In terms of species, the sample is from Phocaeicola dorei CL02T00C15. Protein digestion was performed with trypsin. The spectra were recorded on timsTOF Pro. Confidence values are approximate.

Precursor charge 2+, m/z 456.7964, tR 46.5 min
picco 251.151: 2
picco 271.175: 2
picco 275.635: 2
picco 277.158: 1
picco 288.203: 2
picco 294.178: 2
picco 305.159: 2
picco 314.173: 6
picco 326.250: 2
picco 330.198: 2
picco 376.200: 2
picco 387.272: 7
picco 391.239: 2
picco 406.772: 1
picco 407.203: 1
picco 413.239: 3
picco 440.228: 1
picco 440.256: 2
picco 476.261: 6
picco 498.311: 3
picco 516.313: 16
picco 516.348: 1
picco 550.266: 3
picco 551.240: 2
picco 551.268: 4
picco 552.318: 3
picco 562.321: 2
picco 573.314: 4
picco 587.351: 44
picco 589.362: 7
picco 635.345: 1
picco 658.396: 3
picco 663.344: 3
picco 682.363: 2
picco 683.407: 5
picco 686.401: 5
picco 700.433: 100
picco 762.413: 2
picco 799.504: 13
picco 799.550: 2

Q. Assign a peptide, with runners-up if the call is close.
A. LVLAEVLR, probability 99%

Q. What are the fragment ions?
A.
ion	m/z
y2	288.20
y3	387.27
y4	516.31
y5	587.35
y5++	294.18
y6	700.43
y7	799.50
b3	326.25
y2-NH3	271.18
y4-H2O	498.31
y6-NH3	683.41
internal LAE	314.17
internal VLAE	413.24

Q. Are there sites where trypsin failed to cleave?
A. There are none.

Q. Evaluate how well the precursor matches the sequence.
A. The expected m/z is 456.7975, making the error -2.4 ppm.

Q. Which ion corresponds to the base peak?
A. You are looking at y6 at m/z 700.433, which corresponds to the last 6 residues (LAEVLR), charge 1+.

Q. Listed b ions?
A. b3.